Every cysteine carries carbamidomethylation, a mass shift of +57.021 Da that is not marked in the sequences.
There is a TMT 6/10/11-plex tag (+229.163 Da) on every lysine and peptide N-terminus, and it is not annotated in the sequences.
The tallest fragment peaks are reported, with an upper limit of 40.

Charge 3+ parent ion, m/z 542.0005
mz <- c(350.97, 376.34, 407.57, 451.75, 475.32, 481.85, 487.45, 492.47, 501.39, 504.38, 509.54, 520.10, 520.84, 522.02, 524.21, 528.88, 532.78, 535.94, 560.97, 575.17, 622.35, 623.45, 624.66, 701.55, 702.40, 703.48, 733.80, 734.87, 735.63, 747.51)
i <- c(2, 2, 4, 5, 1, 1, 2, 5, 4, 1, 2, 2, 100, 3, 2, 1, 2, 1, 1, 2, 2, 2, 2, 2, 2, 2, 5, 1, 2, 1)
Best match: KIICM(+15.99)GAK
Certainty: 90%
PTMs: oxidation on M5; Calculated mass: 1622.9820 Da; Precursor error: -1.5 ppm; Bonds covered: 1 of 7; From protein: Gamma-glutamylcyclotransferase (GGCT, O75223); Organism: Homo sapiens; Order not shown by the fragments: K1-I3, C4-K8
Explained peaks:
b3++ 407.57

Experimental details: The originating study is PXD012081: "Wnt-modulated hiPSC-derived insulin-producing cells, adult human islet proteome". Sample: Homo sapiens. Experimental condition: run type: fraction series; material: hiPSC-derived pancreatic endocrine cells and adult pancreatic islets (mixed in TMT pool); extract: basic pH reversed-phase peptide fraction. Proteins were digested with trypsin. Instrument used: Orbitrap Fusion. Fragmentation used: CID. Fragments were measured at unit resolution, so match them within 0.5 m/z.